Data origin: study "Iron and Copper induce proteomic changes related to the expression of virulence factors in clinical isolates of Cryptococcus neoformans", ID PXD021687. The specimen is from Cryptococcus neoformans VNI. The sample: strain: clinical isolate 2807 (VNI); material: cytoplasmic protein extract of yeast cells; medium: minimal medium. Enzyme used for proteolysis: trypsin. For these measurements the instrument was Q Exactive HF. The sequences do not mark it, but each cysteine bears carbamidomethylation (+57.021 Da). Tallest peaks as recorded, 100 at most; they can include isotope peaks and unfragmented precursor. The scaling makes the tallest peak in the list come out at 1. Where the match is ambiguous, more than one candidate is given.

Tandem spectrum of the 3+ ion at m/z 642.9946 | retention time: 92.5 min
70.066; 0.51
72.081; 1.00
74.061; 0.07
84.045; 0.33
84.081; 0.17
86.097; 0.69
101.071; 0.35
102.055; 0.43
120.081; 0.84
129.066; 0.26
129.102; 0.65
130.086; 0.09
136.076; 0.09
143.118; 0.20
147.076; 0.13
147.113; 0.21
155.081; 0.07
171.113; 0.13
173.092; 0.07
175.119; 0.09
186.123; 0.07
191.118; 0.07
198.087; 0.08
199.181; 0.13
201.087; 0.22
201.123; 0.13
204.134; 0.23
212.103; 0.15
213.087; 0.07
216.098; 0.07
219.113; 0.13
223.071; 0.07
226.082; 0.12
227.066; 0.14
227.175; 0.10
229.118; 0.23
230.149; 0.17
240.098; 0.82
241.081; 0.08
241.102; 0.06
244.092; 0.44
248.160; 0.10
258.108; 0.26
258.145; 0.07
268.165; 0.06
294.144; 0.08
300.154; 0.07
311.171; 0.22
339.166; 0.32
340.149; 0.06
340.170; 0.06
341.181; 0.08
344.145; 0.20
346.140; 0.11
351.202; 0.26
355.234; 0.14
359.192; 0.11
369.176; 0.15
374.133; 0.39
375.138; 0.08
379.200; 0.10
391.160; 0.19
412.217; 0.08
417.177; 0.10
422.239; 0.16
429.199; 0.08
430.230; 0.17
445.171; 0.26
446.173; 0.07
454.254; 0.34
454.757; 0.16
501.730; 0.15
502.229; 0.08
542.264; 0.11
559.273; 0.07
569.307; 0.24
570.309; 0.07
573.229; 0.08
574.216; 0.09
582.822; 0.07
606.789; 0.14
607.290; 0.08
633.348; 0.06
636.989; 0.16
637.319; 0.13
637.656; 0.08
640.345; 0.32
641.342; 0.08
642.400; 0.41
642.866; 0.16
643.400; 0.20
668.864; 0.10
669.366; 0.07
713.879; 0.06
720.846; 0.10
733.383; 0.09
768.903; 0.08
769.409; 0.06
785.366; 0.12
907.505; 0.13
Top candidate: QDFAEATKEPGLAFAFGK (0.99)
Precursor mass error: +5.0 ppm | Species: Cryptococcus neoformans
Matched peaks:
70.066  imm. P
74.061  y1++
84.045  imm. E-H2O
84.081  imm. K-NH3
86.097  imm. L/I
101.071  a1+
102.055  imm. E
120.081  imm. F
129.102  y1-H2O+
130.086  y1-NH3+
143.118  GL-CO internal
147.113  y1+
155.081  PG internal
171.113  GL internal
173.092  AT internal
186.123  y2-H2O+
191.118  FA-CO internal
201.087  AE internal
204.134  y2+
216.098  a2+
219.113  FA internal
226.082  b2-H2O+
227.066  b2-NH3+
230.149  TK internal
244.092  b2+
258.145  KE internal
268.165  PGL internal
341.181  TKE-H2O internal
351.202  y3+
359.192  TKE internal
374.133  b3-NH3+
375.138  b3-NH3+ 13C
391.160  b3+
412.217  KEPG internal
422.239  y4+
430.230  EATK internal
445.171  b4-NH3+
446.173  b4-NH3+ 13C
454.254  y9++
454.757  y9++ 13C
501.730  b9-H2O++
502.229  b9-H2O++ 13C
569.307  y5+
570.309  y5+ 13C
573.229  b5-H2O+
574.216  b5-NH3+
582.822  y11++
633.348  y12++
636.989  parent-H2O+++
637.319  parent-H2O+++ 13C
637.656  parent-H2O+++ 13C2
640.345  y6+
668.864  y13++
669.366  y13++ 13C
733.383  y14++
768.903  y15++
769.409  y15++ 13C
907.505  y9+